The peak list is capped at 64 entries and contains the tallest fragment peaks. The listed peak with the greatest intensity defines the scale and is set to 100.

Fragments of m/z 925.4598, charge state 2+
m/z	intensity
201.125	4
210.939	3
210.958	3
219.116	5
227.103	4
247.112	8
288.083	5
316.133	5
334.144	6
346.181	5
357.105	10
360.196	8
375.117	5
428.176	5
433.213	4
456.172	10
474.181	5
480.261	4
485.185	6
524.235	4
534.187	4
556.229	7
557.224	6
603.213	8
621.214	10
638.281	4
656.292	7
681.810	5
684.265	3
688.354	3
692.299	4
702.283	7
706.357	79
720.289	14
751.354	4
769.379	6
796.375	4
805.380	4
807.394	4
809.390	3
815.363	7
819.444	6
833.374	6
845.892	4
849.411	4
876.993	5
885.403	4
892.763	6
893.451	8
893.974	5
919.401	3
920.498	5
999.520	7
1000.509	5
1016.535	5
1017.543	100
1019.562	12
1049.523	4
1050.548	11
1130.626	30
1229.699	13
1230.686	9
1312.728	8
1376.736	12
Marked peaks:
y4: 480.261
y6 +PE: 706.357
y7 +I: 819.444
y8 +T: 920.498
y9 +P: 1017.543
y10 +L: 1130.626
y11 +V: 1229.699
y12 +M(ox): 1376.736
b3 +DGD: 288.083
b4 +S: 375.117
b5 +V: 474.181
b6 +M(ox): 621.214
b7 +V: 720.289
b8 +L: 833.374
y6-H2O: 688.354
y9-H2O: 999.520
y9-NH3: 1000.509
y12-CH4SO: 1312.728
b4-H2O: 357.105
b5-H2O: 456.172
b6-CH4SO: 557.224
b6-H2O: 603.213
b7-CH4SO: 656.292
b7-H2O: 702.283
b8-CH4SO: 769.379
b8-H2O: 815.363
a8: 805.380
VM(ox)-CO internal: 219.116
PE internal: 227.103
VM(ox) internal: 247.112
SVM(ox)-H2O internal: 316.133
SVM(ox) internal: 334.144
VM(ox)V internal: 346.181
M(ox)VL internal: 360.196
SVM(ox)V internal: 433.213
PEEEA internal: 556.229
Top hit: DGDSVM(ox)VLPTIPEEEAK(+4) [near certain]
Molecular formula: C78H124[2H]4N18O31S; Calculated mass: 1848.8965 Da; Mass error: +4.6 ppm; Intensity explained: 76%; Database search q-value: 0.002; Source protein: Peroxiredoxin-6 (PRDX6, P30041); Location: 183-199; Species: Homo sapiens; Measured neutral mass: 1848.905 Da

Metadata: The sample was prepared from Homo sapiens. Sample conditions: strain: Jurkat (CD22BBz CAR clone) co-incubated with NALM6; material: cells; time: 15 min co-incubation; extract: phosphopeptides (TiO2 and Fe-NTA enrichment); fraction: high pH fraction 11. Digestion enzyme: trypsin. Acquisition: HCD on Q Exactive HF-X.